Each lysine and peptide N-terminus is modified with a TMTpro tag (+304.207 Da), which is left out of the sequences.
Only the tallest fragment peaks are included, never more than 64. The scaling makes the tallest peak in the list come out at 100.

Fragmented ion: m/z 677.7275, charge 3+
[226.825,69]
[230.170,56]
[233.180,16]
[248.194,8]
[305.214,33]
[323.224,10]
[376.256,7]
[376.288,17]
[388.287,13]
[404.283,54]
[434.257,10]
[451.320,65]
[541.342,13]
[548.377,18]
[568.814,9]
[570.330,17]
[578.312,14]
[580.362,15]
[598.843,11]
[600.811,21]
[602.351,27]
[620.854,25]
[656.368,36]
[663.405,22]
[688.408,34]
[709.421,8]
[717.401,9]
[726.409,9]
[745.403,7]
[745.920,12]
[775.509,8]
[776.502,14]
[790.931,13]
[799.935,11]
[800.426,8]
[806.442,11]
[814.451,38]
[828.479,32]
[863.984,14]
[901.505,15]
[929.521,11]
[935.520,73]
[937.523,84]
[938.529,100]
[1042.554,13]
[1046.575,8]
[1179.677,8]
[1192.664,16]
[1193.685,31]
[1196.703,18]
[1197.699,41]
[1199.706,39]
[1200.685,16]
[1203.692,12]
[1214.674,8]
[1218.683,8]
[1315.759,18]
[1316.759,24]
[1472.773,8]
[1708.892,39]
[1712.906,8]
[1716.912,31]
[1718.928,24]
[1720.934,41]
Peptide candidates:
#1 VHDKDFTEK (confidence 99%)
Monoisotopic mass: 2030.1618 Da | Mass error: -0.6 ppm | Share of listed intensity explained: 30% | Protein: Phospholipase D family protein (Bd1516, Q6MMV7) | Position in protein: 513-521 | Residues whose order the peaks leave open: K4-D5, F6-T7
Ion assignments:
451.32 y1
404.28 b1
814.45 y8 2+
656.37 b3
688.41 y6 2+
305.21 intact tag
828.48 y4
602.35 b5 2+
663.41 y3-H2O
376.29 a1
580.36 y2
541.34 b2
790.93 b8 2+
745.92 y7 2+
1203.69 b5
726.41 b7 2+
717.40 b7-H2O 2+
800.43 int(HDKD)

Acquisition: Source species: Bdellovibrio bacteriovorus HD100. Experimental condition: strain: HD100 and K-12 MG1655; material: cell pellet; genotype: wild type; medium: Ca/HEPES buffer. The proteins were cleaved with trypsin. Instrument of acquisition: Orbitrap Fusion Lumos.